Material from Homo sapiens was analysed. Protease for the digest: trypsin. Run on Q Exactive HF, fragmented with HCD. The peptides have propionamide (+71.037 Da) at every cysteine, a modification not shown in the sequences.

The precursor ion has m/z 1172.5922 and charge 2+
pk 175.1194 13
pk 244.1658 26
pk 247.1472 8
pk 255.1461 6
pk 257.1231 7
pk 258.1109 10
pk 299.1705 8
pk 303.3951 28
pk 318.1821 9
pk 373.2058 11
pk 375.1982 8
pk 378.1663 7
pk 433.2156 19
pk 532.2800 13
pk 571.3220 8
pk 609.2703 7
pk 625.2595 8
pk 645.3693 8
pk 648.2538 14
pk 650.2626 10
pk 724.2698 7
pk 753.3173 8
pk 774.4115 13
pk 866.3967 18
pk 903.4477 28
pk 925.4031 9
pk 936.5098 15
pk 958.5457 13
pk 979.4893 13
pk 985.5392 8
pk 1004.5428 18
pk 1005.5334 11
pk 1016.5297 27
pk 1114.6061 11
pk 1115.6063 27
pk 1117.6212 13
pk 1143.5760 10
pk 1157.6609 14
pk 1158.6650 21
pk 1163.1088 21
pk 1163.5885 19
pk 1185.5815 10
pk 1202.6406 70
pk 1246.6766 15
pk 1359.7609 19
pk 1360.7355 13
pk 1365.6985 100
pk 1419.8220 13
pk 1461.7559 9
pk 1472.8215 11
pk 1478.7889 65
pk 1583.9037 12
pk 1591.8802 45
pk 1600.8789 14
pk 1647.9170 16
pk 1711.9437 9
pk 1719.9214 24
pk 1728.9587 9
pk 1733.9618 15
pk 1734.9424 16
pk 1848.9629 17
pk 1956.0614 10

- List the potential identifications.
  YGFQEQLLYSVLEELVNSGR
Match confidence: 99%

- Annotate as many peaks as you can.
  1365.6985  y12
1202.6406  y11
1478.7889  y13
1591.8802  y14
903.4477  y8
1016.5297  y9
1115.6063  y10
1719.9214  y15
433.2156  y4
1163.5885  parent-H2O++
866.3967  b7
1848.9629  y16
979.4893  b8
774.4115  y7
175.1194  y1
532.2800  y5
1461.7559  y13-NH3
645.3693  y6
625.2595  b5
753.3173  b6

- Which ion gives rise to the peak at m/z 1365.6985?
  The peak at m/z 1365.6985 belongs to y12, i.e. the last 12 residues (YSVLEELVNSGR), charge 1+.

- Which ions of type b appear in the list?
  b5, b6, b7 and b8.